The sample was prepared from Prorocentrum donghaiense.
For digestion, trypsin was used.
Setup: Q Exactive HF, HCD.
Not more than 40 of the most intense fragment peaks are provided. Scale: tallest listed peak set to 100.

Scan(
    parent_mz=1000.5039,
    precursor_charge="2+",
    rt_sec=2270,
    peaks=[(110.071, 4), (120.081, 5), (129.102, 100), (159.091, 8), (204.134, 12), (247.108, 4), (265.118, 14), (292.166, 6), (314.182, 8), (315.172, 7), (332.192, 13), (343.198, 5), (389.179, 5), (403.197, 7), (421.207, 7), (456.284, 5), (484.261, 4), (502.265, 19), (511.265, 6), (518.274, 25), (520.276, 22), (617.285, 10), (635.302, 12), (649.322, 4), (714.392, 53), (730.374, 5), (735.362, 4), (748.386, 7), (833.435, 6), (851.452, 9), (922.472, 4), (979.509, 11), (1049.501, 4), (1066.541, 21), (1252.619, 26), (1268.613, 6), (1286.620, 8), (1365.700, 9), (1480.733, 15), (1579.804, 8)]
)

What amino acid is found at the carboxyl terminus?
Lysine, written K.

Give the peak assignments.
204.134: y2, 332.192: y3, 518.274: y4, 714.392: y6, 851.452: y7, 979.509: y9, 1066.541: y10, 1252.619: y11, 1365.700: y12, 1480.733: y13, 1579.804: y14, 421.207: b3, 520.276: b4, 635.302: b5, 748.386: b6, 1286.620: b11, 129.102: y1-H2O, 314.182: y3-H2O, 403.197: b3-H2O, 502.265: b4-H2O, 730.374: b6-H2O, 1268.613: b11-H2O, 265.118: a2, 292.166: internal YK, 343.198: internal KVD, 456.284: internal KVDI, 511.265: internal PVWQ, 110.071: immonium H, 159.091: immonium W

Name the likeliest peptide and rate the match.
EYKVDIWSGAHPVWQGK
Certainty: very strong, 99%